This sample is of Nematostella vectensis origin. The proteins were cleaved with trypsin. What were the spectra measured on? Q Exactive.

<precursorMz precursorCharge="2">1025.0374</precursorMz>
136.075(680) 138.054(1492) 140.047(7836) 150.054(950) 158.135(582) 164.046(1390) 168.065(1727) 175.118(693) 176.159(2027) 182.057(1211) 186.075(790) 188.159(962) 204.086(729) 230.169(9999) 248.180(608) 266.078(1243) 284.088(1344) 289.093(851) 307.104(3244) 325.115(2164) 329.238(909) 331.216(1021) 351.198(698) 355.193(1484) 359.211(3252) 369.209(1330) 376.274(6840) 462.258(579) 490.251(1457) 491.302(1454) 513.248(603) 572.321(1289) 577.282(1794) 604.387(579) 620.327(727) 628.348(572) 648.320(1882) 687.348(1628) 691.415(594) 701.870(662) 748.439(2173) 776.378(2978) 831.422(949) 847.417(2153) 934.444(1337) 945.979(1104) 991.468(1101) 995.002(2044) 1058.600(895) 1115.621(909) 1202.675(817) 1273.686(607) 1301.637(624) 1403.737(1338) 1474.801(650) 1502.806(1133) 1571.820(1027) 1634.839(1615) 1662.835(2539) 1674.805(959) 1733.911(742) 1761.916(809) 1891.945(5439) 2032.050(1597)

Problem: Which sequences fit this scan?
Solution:
1) [TMT6plex]-EMSAQASGPNVGSIDK[TMT6plex]	confident

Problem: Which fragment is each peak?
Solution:
tag ion: 230.17
a1: 331.22
b1: 359.21
y1: 376.27
a2: 462.26
b2: 490.25
y2: 491.30
b3: 577.28
y3: 604.39
a4: 620.33
y11-H2O 2+: 628.35
b4: 648.32
y4: 691.42
y5: 748.44
b5: 776.38
b6: 847.42
b7: 934.44
b8: 991.47
y8: 1058.60
y9: 1115.62
y11: 1273.69
b11: 1301.64

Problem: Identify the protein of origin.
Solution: Alanine--tRNA ligase (NEMVEDRAFT_v1g189992, A7SHU9), residues 931 to 946.